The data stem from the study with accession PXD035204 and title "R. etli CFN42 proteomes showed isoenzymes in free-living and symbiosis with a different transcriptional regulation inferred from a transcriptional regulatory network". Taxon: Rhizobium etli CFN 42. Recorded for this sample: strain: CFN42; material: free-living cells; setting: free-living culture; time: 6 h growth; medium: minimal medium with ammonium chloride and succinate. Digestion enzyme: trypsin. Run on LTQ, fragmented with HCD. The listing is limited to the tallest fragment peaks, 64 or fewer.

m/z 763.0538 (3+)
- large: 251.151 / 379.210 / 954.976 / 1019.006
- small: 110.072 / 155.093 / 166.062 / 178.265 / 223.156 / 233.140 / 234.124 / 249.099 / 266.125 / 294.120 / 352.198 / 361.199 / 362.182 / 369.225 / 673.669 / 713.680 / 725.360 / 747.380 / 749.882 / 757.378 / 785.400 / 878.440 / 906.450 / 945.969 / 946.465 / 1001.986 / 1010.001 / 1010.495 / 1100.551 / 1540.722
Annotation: 369.225 = y3 | 747.380 = y6 | 1100.551 = y9 | 749.882 = y12++ | 785.400 = y13++ | 906.450 = y16++ | 954.976 = y17++ | 1019.006 = y18++ | 725.360 = y19+++ | 251.151 = b2 | 379.210 = b3 | 352.198 = y3-NH3 | 945.969 = y17-H2O++ | 946.465 = y17-NH3++ | 1010.001 = y18-H2O++ | 1010.495 = y18-NH3++ | 233.140 = b2-H2O | 361.199 = b3-H2O | 362.182 = b3-NH3 | 223.156 = a2 | 757.378 = prec-NH3+++ | 266.125 = int(HQ) | 110.072 = H immonium
Top candidate: IHQPGGQANQRPQQSYQPPR [strong]
Modifications: none
Molecular formula: C97H151N35O30
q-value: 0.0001
Source protein: Translation initiation factor IF-2 (infB, Q2KDZ5)
Location: 92-111
Protein's organism: Rhizobium etli
Precursor neutral mass: 2286.140 Da
Order taken from the database: G5-Q7, N9-R11, P12-Q14, S15-Q17, P18-R20